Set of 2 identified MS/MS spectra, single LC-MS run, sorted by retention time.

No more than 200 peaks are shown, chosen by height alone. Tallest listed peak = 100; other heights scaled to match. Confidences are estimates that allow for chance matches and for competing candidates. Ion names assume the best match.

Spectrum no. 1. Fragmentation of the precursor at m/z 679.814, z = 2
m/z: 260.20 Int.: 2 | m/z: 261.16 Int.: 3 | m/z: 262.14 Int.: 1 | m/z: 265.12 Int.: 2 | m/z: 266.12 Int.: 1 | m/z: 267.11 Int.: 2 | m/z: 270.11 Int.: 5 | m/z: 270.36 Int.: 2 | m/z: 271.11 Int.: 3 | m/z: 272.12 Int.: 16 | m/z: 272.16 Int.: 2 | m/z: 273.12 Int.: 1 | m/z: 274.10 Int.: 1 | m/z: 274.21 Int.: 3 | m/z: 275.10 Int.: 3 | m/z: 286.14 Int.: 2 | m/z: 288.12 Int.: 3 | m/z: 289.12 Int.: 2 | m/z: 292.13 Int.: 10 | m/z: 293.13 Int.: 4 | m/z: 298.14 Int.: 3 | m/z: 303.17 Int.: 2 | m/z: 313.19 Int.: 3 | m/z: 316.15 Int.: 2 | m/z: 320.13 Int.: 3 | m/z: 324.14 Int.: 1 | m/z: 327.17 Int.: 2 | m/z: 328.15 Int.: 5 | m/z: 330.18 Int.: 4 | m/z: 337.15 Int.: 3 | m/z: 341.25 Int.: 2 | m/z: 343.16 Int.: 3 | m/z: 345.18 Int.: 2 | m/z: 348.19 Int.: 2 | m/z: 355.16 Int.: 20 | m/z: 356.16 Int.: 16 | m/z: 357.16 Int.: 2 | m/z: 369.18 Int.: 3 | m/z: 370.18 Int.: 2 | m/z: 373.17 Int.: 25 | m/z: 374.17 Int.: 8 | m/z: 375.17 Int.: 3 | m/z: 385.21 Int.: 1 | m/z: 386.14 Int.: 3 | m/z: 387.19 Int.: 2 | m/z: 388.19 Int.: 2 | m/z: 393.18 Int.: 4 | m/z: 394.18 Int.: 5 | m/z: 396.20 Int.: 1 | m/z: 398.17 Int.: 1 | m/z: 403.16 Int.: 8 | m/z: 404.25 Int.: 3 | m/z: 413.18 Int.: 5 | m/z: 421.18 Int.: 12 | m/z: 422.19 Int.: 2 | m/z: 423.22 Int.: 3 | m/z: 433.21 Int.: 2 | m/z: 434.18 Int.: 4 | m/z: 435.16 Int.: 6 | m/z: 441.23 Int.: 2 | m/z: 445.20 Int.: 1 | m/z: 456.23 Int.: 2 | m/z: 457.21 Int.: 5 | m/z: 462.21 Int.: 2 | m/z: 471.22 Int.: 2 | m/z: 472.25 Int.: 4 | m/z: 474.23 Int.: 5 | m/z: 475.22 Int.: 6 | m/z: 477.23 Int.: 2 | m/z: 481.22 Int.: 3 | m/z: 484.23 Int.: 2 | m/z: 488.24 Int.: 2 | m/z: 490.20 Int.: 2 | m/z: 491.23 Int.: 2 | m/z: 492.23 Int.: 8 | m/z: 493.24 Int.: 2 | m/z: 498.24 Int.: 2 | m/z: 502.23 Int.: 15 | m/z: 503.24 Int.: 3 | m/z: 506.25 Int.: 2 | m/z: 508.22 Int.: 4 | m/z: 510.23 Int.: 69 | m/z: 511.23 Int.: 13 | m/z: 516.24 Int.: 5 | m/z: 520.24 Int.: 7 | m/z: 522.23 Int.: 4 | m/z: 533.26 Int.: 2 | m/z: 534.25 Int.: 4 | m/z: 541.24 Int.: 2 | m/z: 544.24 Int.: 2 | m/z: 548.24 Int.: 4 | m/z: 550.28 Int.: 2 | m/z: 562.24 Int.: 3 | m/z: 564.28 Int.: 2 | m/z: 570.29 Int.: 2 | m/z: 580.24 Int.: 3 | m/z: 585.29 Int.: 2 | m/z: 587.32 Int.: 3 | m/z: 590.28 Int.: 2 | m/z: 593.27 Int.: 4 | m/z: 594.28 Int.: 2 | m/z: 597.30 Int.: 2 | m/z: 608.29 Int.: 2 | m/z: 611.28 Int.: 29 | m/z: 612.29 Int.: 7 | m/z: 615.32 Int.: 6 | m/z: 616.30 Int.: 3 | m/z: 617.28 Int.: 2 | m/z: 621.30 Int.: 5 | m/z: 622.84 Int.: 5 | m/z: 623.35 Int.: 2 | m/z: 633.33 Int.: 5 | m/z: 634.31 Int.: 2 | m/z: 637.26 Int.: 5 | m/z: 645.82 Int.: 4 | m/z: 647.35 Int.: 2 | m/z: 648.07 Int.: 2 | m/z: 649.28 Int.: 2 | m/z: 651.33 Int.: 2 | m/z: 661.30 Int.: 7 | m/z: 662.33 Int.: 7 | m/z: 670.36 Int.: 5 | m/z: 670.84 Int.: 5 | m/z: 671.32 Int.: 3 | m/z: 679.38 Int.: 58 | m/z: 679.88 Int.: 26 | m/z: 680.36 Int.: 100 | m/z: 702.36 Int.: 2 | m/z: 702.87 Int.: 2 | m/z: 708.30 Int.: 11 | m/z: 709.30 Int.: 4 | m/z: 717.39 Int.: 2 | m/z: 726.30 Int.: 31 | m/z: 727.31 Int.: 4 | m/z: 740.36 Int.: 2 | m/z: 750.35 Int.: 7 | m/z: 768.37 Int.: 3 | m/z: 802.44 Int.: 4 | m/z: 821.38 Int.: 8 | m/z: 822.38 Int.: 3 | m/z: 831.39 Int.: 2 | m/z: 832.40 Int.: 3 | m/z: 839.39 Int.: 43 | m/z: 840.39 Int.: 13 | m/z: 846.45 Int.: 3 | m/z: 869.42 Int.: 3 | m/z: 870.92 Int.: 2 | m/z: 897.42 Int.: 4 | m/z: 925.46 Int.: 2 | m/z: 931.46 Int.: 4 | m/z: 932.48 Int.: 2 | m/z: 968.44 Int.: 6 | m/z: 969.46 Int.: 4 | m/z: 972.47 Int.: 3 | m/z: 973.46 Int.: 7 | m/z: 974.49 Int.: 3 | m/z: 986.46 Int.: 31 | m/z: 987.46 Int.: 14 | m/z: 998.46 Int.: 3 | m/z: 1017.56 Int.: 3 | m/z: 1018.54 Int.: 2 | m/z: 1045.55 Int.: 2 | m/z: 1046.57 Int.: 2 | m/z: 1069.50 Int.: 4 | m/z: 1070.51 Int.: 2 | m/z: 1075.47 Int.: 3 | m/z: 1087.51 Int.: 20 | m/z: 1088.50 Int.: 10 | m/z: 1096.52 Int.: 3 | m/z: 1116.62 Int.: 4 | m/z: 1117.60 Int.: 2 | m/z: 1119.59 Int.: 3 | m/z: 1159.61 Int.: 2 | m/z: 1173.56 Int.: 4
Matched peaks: y3 +HEA = 356.16; y4 +G = 413.18; y5 +P = 510.23; y6 +T = 611.28; y7 +D = 726.30; y8 +L = 839.39; y9 +F = 986.46; y10 +T = 1087.51; b3 +GDV = 272.12; b4 +T = 373.17; b5 +F = 520.24; b6 +L = 633.33; y7-H2O = 708.30; y8-H2O = 821.38; y9-H2O = 968.44; y10-H2O = 1069.50; b4-H2O = 355.16; b5-H2O = 502.23; b6-H2O = 615.32; b8-H2O = 831.39; a4 = 345.18; internal FL = 261.16; internal HE = 267.11; internal DVT-H2O = 298.14; internal DVT = 316.15; internal VTF-H2O = 330.18; internal VTF = 348.19; internal PGHE = 421.18; b3 13C = 273.12; y3 13C = 357.16; b4 13C = 374.17; internal PGHE 13C = 422.19; b5-H2O 13C = 503.24; y5 13C = 511.23; y6 13C = 612.29; y7-H2O 13C = 709.30; y7 13C = 727.31; y8-H2O 13C = 822.38; y8 13C = 840.39; y9-H2O 13C = 969.46; y9 13C = 987.46; y10 13C = 1088.50
Peptide candidates:
1. GDVTFLDTPGHEA | 0.99
Theoretical neutral mass: 1357.6150 Da; Matched intensity: 46%; Protein: Translation initiation factor IF-2 (infB, Q1DAM6); Organism: Myxococcus xanthus; Residues whose order the peaks leave open: G1-V3, H11-A13

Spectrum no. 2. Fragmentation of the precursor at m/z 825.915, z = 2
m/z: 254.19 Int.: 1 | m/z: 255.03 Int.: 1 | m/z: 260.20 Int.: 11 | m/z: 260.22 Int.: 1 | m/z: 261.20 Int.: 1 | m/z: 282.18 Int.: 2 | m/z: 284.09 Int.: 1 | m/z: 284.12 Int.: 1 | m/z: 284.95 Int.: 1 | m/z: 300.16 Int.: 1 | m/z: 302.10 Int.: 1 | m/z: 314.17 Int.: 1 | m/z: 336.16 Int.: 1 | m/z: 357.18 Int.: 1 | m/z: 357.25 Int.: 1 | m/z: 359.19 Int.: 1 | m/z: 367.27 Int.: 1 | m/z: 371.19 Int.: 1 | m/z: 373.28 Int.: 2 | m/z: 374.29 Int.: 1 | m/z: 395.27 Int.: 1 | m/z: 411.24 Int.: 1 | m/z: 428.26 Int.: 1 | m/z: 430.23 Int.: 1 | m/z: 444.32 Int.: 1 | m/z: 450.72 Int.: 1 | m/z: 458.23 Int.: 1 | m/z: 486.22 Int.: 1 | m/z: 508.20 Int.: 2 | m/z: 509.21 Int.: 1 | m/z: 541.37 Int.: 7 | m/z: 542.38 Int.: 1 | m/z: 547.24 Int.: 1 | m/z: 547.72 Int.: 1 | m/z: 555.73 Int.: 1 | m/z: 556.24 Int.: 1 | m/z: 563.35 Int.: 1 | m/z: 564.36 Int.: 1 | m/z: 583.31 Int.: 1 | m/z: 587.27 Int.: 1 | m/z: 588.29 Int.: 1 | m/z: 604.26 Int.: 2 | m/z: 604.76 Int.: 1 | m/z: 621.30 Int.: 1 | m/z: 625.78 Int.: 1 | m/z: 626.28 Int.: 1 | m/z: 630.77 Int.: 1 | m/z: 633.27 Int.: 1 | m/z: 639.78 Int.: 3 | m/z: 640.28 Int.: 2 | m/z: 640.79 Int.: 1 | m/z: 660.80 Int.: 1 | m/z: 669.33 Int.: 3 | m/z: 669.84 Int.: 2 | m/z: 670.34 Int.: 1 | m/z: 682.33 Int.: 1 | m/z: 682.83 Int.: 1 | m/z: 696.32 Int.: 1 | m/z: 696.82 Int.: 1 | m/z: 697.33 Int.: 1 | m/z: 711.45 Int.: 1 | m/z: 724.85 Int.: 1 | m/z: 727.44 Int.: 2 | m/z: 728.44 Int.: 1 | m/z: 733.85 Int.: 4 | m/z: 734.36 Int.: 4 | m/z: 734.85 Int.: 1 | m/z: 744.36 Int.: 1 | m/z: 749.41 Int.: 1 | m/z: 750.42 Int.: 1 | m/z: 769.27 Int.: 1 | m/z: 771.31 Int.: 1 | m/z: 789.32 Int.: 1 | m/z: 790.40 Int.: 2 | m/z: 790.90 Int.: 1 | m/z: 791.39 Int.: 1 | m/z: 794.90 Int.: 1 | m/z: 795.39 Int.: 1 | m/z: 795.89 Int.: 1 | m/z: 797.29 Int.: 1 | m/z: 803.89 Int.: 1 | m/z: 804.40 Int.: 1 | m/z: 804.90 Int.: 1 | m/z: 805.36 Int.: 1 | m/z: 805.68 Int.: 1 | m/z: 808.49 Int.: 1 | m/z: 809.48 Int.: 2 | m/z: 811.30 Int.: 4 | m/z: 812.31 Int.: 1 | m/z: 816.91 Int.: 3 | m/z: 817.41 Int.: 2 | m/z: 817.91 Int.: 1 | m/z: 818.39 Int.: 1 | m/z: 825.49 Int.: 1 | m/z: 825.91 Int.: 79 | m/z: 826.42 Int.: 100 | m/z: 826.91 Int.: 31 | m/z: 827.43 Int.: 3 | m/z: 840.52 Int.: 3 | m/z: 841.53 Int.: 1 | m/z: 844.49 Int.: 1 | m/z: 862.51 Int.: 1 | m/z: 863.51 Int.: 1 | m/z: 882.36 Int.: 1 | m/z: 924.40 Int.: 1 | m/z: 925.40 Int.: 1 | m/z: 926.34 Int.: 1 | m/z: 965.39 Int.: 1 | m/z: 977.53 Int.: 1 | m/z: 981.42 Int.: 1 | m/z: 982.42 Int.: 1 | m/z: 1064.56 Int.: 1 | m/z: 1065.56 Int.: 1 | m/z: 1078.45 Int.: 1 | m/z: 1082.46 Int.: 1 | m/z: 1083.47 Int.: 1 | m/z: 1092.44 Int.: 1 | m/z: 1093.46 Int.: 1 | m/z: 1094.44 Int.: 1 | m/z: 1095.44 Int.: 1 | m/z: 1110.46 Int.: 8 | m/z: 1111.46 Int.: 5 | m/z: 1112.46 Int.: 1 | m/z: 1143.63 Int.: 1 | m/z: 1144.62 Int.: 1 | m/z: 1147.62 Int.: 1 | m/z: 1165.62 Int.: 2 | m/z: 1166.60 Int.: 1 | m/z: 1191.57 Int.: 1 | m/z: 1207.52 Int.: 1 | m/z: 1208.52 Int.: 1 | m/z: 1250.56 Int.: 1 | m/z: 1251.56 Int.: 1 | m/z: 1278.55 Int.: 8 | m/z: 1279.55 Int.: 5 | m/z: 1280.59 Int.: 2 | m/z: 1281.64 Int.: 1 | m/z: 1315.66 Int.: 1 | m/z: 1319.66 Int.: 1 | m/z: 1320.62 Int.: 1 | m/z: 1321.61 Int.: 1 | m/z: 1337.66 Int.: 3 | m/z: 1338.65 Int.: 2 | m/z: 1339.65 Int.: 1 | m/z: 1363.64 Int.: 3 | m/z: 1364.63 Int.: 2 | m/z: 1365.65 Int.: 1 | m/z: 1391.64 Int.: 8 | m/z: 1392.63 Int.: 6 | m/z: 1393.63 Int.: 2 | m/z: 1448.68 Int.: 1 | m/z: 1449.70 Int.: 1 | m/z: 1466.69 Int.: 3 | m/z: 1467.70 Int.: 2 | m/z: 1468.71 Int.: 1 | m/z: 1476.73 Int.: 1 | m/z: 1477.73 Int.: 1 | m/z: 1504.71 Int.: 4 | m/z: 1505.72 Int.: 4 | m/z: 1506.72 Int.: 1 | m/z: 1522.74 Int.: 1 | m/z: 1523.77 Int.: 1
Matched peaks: y2 +LK = 260.20; y3 +I = 373.28; y4 +A = 444.32; y5 +P = 541.37; y7 +GE = 727.44; y8 +I = 840.52; y9 +D(na) = 977.53; y10 +S = 1064.56; y11 +T = 1165.62; y11++ = 583.31; y13 +GD = 1337.66; y13++ = 669.33; y14 +E = 1466.69; y14++ = 733.85; y15++ +L = 790.40; b3 +ALE = 314.17; b4 +G = 371.19; b5 +D = 486.22; b6 +T = 587.27; b8 +SD(na) = 811.30; b9 +I = 924.40; b10 +G = 981.42; b11 +E = 1110.46; b12 +P = 1207.52; b13 +A = 1278.55; b14 +I = 1391.64; b15 +L = 1504.71; y13-H2O = 1319.66; y13-NH3 = 1320.62; y14-H2O = 1448.68; y14-H2O++ = 724.85; b11-H2O = 1092.44; a11 = 1082.46; a14 = 1363.64; precursor-H2O++ = 816.91; precursor++ = 825.91; internal PAI = 282.18; internal EGD-H2O = 284.09; internal GEP = 284.12; internal LEG = 300.16; internal EGD = 302.10; internal PAIL = 395.27; y2 13C = 261.20; y3 13C = 374.29; y5 13C = 542.38; y13++ 13C = 669.84; y13++ 13C2 = 670.34; y7 13C = 728.44; y14++ 13C = 734.36; y15++ 13C = 790.90; y15++ 13C2 = 791.39; b8 13C = 812.31; precursor-H2O++ 13C = 817.41; precursor-H2O++ 13C2 = 817.91; precursor++ 13C = 826.42; y8 13C = 841.53; b9 13C = 925.40; b10 13C = 982.42; y10 13C = 1065.56; a11 13C = 1083.47; b11 13C = 1111.46; b11 13C2 = 1112.46; b12 13C = 1208.52; b13 13C = 1279.55; y13 13C = 1338.65; y13 13C2 = 1339.65; b14 13C = 1392.63; b14 13C2 = 1393.63; y14 13C = 1467.70; y14 13C2 = 1468.71; b15 13C = 1505.72; b15 13C2 = 1506.72
Peptide candidates:
1. ALEGDTSDIGEPAILK + a sodium ion in place of a proton (+21.982 Da) (site open) | 0.90

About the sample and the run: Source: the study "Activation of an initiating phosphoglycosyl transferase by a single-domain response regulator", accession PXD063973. Material from Myxococcus xanthus DK 1622 was analysed. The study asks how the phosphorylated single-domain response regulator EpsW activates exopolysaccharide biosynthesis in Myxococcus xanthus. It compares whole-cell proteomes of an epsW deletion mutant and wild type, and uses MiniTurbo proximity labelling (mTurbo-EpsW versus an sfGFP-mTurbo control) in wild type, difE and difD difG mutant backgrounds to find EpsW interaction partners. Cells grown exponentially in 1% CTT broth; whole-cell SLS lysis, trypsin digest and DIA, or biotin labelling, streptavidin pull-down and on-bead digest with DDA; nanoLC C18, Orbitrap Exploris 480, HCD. Recorded for this sample: strain: DK1622 background; material: cells. Digestion of the proteins employed trypsin. Acquisition: HCD on Orbitrap Exploris 480.